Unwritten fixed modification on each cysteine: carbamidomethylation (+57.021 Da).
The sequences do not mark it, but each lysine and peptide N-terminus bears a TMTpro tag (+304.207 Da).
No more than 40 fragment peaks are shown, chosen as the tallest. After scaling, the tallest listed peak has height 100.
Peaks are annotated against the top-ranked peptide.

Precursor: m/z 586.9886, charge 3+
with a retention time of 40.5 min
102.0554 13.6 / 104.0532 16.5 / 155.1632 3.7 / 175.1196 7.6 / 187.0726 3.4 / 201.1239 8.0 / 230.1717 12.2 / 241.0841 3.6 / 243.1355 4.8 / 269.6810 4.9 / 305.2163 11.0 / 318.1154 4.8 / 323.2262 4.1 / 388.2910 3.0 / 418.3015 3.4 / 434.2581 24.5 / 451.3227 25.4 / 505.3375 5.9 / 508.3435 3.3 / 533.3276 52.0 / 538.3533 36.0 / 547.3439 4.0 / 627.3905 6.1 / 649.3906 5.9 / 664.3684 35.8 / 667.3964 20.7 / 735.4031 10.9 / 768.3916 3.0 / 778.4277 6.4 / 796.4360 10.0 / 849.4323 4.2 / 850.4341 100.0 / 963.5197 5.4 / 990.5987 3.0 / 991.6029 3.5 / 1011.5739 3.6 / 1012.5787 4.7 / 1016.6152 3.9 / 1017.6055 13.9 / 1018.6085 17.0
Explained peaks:
102.0554	Imm-E
104.0532	Imm-M
187.0726	internal AD
243.1355	internal LE
269.6810	y(2)++
305.2163	intact tag
318.1154	internal MAD
434.2581	b(1)
451.3227	y(1)
505.3375	a(2)
533.3276	b(2)
538.3533	y(2)
649.3906	y(3)-H2O
664.3684	b(3)
667.3964	y(3)
735.4031	b(4)
778.4277	y(4)-H2O
796.4360	y(4)
850.4341	b(5)
963.5197	b(6)
Sequence: EVMADLEESK (0.99)
Mods: only the fixed ones | Monoisotopic mass: 1757.9366 Da | Mass error: +4.2 ppm | Cleavages seen: 9 of 9 | Protein: AMP deaminase 2 (Ampd2, Q9DBT5) | Residues: 470-479 | Precursor neutral mass: 1757.944 Da

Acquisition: Material from Mus musculus was analysed. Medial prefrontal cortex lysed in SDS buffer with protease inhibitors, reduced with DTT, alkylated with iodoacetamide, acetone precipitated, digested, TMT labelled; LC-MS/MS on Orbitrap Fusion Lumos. The sample: material: medial prefrontal cortex. Digestion was done with trypsin. Analysis was carried out on Orbitrap Fusion Lumos.